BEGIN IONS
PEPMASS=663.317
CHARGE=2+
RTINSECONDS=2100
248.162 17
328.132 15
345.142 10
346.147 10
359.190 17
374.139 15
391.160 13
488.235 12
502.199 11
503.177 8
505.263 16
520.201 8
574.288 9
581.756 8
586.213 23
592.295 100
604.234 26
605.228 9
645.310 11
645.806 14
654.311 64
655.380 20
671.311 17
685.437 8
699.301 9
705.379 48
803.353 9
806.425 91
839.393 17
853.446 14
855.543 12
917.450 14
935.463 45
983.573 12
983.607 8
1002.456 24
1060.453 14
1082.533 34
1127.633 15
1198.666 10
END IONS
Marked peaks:
248.162,y2
505.263,y4
592.295,y5
705.379,y6
806.425,y7
935.463,y8
1082.533,y9
391.160,b3
520.201,b4
359.190,y3-18
488.235,y4-17
574.288,y5-18
917.450,y8-18
374.139,b3-17
502.199,b4-18
503.177,b4-17
604.234,b5-17
803.353,b7-18
1060.453,b9-18
654.311,p-18^2
345.142,internal-SQE
Interpretation: QDFETLSQETK
P(correct): 99%
Modified residues: none; Molecular formula: C56H88N14O23; Species: Homo sapiens; Observed mass: 1324.619 Da

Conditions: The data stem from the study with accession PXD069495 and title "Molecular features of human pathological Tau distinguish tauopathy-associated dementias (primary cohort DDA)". Organism of origin: Homo sapiens. Sample details: material: cerebral cortex; clinical group: Alzheimer disease; extract: sarkosyl-insoluble fraction. Proteolytic enzyme: trypsin. Instrument used: timsTOF Pro.